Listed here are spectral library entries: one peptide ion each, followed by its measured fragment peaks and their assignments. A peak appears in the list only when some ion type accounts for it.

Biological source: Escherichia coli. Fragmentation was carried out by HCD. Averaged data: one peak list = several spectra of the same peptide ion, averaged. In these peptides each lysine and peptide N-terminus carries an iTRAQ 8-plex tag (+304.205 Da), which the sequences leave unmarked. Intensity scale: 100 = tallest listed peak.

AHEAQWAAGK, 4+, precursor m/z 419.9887
(101.072, 20) = imm Q,
(102.056, 9) = imm E,
(110.073, 100) = imm H,
(159.093, 68) = imm W,
(257.159, 29) = b(2)++,
(305.212, 15) = cleaved tag,
(321.681, 50) = b(3)++,
(322.187, 25) = b(3)++ iso1,
(357.200, 38) = b(4)++,
(376.250, 36) = b(1),
(451.320, 15) = y(1),
(508.342, 26) = y(2),
(513.312, 11) = b(2)
Match confidence: 99%